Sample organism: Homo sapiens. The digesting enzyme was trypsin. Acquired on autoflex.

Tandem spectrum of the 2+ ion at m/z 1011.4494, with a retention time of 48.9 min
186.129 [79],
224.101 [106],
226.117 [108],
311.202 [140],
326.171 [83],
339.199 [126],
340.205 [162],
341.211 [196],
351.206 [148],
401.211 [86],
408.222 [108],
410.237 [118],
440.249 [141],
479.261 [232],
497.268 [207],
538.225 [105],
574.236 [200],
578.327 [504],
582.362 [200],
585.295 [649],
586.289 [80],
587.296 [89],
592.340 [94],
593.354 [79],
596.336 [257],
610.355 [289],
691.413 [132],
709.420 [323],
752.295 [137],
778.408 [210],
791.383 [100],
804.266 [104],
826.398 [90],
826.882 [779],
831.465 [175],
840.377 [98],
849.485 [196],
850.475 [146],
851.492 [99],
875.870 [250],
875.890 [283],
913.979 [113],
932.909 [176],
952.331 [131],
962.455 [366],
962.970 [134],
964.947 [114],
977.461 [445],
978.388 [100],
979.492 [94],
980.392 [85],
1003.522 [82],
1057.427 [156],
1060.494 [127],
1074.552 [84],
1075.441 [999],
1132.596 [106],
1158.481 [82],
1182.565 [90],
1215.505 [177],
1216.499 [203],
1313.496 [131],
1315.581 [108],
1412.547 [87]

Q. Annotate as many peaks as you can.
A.
| m/z | ion |
|---|---|
| 401.211 | y(3) |
| 585.295 | y(5) |
| 752.295 | y(6) |
| 978.388 | y(8) |
| 1075.441 | y(9) |
| 538.225 | y(9) 2+ |
| 1313.496 | y(11) |
| 1412.547 | y(12) |
| 875.870 | y(16) 2+ |
| 440.249 | b(5) |
| 497.268 | b(6) |
| 610.355 | b(7) |
| 709.420 | b(8) |
| 977.461 | y(9)-H3PO4 |
| 1057.427 | y(9)-H2O |
| 1158.481 | y(10)-H3PO4 |
| 1215.505 | y(11)-H3PO4 |
| 826.882 | y(16)-H3PO4 2+ |
| 351.206 | b(4)-H2O |
| 479.261 | b(6)-H2O |
| 592.340 | b(7)-H2O |
| 691.413 | b(8)-H2O |
| 849.485 | b(10)-H3PO4 |
| 582.362 | a(7) |
| 962.455 | prec-H3PO4 2+ |
| 226.117 | internal PAG |
| 339.199 | internal LPAG |
| 1216.499 | y(11)-H3PO4 iso1 |

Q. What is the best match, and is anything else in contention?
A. ASLPAGLVGT[Phospho]PPES[Phospho]PSEPR (secure)

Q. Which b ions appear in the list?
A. b5, b6, b7 and b8.

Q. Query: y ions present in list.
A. y3, y5, y6, y8, y9, y11, y12 and y16.

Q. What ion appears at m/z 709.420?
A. Peak m/z 709.420 -> b(8): the first 8 residues (ASLPAGLV), charge 1+.